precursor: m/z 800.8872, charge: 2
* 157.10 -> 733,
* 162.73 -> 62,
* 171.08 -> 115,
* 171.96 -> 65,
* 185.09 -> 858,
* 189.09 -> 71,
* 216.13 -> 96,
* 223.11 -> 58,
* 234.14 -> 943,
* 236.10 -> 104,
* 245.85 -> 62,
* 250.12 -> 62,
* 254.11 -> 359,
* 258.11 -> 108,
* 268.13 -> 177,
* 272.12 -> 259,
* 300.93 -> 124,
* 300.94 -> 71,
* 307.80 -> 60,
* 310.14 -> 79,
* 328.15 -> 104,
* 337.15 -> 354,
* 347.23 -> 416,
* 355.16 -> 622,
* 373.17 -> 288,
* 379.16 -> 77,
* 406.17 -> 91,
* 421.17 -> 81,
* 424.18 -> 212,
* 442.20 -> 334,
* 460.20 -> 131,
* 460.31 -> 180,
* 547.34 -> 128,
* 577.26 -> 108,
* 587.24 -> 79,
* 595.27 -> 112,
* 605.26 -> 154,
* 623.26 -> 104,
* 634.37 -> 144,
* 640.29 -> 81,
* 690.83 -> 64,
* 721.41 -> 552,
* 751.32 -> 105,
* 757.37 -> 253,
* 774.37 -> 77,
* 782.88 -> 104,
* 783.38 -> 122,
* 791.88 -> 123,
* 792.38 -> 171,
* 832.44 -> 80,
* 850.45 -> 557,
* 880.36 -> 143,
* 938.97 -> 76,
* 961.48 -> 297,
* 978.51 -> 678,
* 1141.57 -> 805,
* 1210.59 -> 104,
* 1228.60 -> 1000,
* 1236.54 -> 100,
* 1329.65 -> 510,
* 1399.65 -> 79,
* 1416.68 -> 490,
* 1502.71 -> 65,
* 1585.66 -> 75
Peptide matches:
1. SPSTSYQESSSLLSK [99%]
Modified residues: none | Molecular formula: C67H109N17O28 | Precursor mass error: -1.8 ppm
Annotated peaks:
1228.60	y11
234.14	y2
185.09	b2
1141.57	y10
157.10	a2
978.51	y9
355.16	b4-H2O
850.45	y8
721.41	y7
1329.65	y12
1416.68	y13
347.23	y3
254.11	b3-H2O
442.20	b5-H2O
961.48	y9-NH3
373.17	b4
272.12	b3
757.37	y14++
460.31	y4
792.38	parent-NH3++
605.26	b6-H2O
634.37	y6
880.36	b8
460.20	b5
547.34	y5
791.88	parent-H2O++
171.08	ST-H2O internal
595.27	a6
258.11	QE internal
751.32	b7
623.26	b6
1210.59	y11-H2O
1236.54	b12-H2O
216.13	y2-H2O
421.17	YQE internal
832.44	y8-H2O
1399.65	y13-NH3
379.16	SYQ internal
189.09	ST internal

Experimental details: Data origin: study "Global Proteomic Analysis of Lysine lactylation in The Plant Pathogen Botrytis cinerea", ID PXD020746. Proteome-wide survey of lysine lactylation in the necrotrophic plant pathogen Botrytis cinerea. Mycelial proteins from a pooled set of cultures were digested, lactylated peptides were enriched with a pan anti-lactyllysine antibody and identified by LC-MS/MS; there is no comparison between conditions. Recorded for this sample: organism: Botrytis cinerea; strain: B05.10; material: mycelium; genotype: wild type; medium: YEPD; extract: anti-lactyllysine enriched tryptic peptides. The proteins had been digested by trypsin. Spectra were acquired by HCD fragmentation; the instrument was Q Exactive HF.